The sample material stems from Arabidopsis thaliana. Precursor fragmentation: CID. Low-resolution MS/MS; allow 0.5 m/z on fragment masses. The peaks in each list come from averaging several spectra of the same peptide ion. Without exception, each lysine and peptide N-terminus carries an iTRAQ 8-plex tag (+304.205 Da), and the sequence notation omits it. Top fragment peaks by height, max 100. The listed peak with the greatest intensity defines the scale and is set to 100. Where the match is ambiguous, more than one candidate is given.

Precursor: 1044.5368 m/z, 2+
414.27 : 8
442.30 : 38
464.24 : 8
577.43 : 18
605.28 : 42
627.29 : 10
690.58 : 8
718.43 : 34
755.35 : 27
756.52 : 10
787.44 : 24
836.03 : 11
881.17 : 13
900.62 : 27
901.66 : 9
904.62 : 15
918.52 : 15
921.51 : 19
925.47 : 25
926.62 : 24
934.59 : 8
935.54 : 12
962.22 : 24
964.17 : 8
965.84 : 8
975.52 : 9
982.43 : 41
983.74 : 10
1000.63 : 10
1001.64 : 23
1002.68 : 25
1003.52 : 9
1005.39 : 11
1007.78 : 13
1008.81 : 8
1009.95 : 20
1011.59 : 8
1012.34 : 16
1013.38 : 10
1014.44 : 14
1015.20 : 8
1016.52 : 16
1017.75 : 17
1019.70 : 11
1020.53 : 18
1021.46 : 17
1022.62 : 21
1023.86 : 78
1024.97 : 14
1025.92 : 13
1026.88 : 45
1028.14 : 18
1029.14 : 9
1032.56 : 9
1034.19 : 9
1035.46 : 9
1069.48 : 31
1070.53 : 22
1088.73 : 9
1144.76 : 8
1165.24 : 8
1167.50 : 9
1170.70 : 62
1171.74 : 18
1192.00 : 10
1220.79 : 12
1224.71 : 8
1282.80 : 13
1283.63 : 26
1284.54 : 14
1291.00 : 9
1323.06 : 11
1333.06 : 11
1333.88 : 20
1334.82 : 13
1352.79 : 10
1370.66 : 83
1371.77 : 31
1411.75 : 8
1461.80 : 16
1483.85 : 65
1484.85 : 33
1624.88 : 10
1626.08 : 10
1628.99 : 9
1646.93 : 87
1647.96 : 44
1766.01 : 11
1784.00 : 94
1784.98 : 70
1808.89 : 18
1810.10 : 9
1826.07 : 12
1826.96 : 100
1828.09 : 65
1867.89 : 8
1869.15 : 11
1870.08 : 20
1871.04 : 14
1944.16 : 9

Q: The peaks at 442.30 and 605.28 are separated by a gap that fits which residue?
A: The gap amounts to 162.98; the matching residue is tyrosine (Y) at residue mass 163.06.

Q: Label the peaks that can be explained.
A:
464.24  y4
627.29  y5 +Y
755.35  y7 +GA
925.47  y9 +GL
982.43  y10 +G
1069.48  y11 +S
1170.70  y12 +T
1283.63  y13 +L
1370.66  y14 +S
1483.85  y15 +L
1646.93  y16 +Y
442.30  b1 +H
605.28  b2 +Y
718.43  b3 +L
918.52  b5 +SL
1019.70  b6 +T
1220.79  b9 +SGG
1333.88  b10 +L
1461.80  b12 +GA
1624.88  b13 +Y
1826.96  b15 +SD
787.44  b4-H2O
900.62  b5-H2O
1001.64  b6-H2O
1808.89  b15-H2O
414.27  a1
577.43  a2
690.58  a3
1035.46  prec-H2O++
756.52  y7 M+1
901.66  b5-H2O M+1
1070.53  y11 M+1
1171.74  y12 M+1
1284.54  y13 M+1
1334.82  b10 M+1
1371.77  y14 M+1
1484.85  y15 M+1
1647.96  y16 M+1
1828.09  b15 M+1

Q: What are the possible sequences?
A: HYLSLTSGGLGAYSDSR (confidence 99%)

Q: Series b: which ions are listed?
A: b1, b2, b3, b5, b6, b9, b10, b12, b13 and b15.

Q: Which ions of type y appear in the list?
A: y4, y5, y7, y9, y10, y11, y12, y13, y14, y15 and y16.

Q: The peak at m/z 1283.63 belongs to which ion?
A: At m/z 1283.63: y13, corresponding to the last 13 residues (LTSGGLGAYSDSR), charge 1+.

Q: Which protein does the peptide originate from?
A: Glutamate--glyoxylate aminotransferase 1 (GGAT1, Q9LR30), residues 91 to 107 (shared; other genes: 1).